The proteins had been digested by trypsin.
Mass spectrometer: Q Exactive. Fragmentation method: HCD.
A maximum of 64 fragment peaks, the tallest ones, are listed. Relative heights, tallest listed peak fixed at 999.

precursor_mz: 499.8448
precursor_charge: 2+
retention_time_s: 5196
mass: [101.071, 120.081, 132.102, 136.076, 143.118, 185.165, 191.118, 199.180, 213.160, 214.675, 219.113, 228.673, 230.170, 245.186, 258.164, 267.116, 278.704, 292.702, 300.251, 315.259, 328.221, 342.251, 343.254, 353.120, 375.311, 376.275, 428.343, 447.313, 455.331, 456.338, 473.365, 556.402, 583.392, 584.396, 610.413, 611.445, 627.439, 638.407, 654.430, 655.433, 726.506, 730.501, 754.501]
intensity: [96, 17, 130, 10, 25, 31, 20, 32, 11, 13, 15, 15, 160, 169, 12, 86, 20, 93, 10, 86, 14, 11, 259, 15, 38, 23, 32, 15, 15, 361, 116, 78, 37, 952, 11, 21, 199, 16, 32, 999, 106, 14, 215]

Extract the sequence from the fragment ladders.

The precursor appears at m/z 499.8448 with charge 2+; its neutral mass is 997.675 Da.

Here is the b series, read from the N-terminus and starting from a proton (1.007):
b1 343.254: +342.247 = L/I with the terminal +229.16
b2 456.338: +113.084 = L/I
b3 584.396: +128.058 = Q
b4 655.433: +71.037 = A
b5 754.501: +99.068 = V
Final b -> MH+ less water: 226.17 = possibly L/I + L/I

That gives (tmt)-LLQAV<226.17>; these steps do not settle the rest. Leu and Ile weigh the same, so both are written L.

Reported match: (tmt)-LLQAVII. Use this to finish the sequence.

II accounts for the 226.17 gap (calc. 226.168).
Its calculated mass is 997.674 Da, and the precursor gives 997.675.

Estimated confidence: 95%
Matched peaks: {"y1+": 132.10, "y2+": 245.19, "b1+": 343.25, "b2+": 456.34, "b3+": 584.40, "b4+": 655.43, "b5+": 754.50, "b4-NH3+": 638.41, "a1+": 315.26, "a2+": 428.34, "a3+": 556.40, "a4+": 627.44, "a5+": 726.51, "int VI-CO": 185.17, "int VI": 213.16, "imm Q": 101.07, "intact tag": 230.17}